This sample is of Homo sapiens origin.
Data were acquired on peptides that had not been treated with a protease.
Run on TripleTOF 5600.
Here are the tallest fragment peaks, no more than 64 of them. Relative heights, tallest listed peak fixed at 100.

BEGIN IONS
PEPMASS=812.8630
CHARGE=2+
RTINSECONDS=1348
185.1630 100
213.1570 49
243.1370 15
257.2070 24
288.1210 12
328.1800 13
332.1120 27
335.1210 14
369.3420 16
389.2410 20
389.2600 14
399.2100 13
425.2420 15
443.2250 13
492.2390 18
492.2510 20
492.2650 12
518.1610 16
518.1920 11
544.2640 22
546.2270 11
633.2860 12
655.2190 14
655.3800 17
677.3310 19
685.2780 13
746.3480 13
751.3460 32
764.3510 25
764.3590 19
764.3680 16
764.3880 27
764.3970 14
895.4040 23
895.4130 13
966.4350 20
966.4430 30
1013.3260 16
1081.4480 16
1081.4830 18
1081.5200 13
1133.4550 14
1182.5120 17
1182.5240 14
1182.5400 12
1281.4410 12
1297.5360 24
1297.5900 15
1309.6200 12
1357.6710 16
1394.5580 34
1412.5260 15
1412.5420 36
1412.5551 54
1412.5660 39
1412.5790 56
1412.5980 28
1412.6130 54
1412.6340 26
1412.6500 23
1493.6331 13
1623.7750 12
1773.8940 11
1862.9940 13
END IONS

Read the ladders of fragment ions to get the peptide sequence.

A neutral mass of 1623.711 Da follows from the precursor at m/z 812.8630 with charge 2+.

We read the y series from the C-terminus, starting from water plus a proton (19.018):
y(n) 389.2410: +370.2232 = a stretch that the mass alone does not identify
y(n) 492.2510: +103.0100 = C
y(n) 677.3310: +185.0800 = a gap that may be A + N, or G + Q (this step gives no order)
y(n) 764.3590: +87.0280 = S
y(n) 895.4040: +131.0450 = M
y(n) 966.4350: +71.0310 = A
y(n) 1081.4480: +115.0130 = D
y(n) 1182.5120: +101.0640 = T
y(n) 1297.5360: +115.0240 = D
y(n) 1412.5660: +115.0300 = D
The whole peptide (MH+) lies 212.15 above the last y ion, matching a gap that may be L/I + V (this step gives no order)

With a proton (1.007) as the starting point, the b ladder from the N-terminus reads:
b2 213.1570: +212.1497 = a gap that may be L/I + V (this step gives no order)
b(n) 544.2640: +331.1070 = a stretch that the mass alone does not identify
b(n) 1493.6331: +949.3691 = a stretch that the mass alone does not identify
Mass difference, last b ion to MH+ minus H2O: 113.08 = L/I

Joining the ladders at b 1493.6331 and y 389.2410: 257.15 = a gap that may be E + K, or R + T (this step gives no order)

Reading, N- to C-terminus: {212.1497}DDTDAMS{185.0800}C{257.15}L (unresolved stretches are given as masses). Read L as L or I.

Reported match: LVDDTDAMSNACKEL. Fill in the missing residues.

212.1497: LV, 212.152 by calculation
185.0800: NA, 185.080 by calculation
257.15: KE, 257.138 by calculation
Peptide mass: 1623.712 Da (calculated).

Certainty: 0.99
Marked peaks:
| m/z | ion |
|---|---|
| 185.1630 | a(2)+ |
| 213.1570 | b(2)+ |
| 1412.5660 | y(13)+ |
| 1394.5580 | y(13)-H2O+ |
| 1297.5360 | y(12)+ |
| 895.4040 | y(8)+ |
| 544.2640 | b(5)+ |
| 966.4350 | y(9)+ |
| 492.2510 | y(4)+ |
| 389.2410 | y(3)+ |
| 677.3310 | y(6)+ |
| 764.3590 | y(7)+ |
| 1182.5120 | y(11)+ |
| 1081.4480 | y(10)+ |
| 243.1370 | y(2)-H2O+ |
| 1493.6331 | b(14)+ |
| 746.3480 | y(7)-H2O+ |
| 288.1210 | internal-TDA |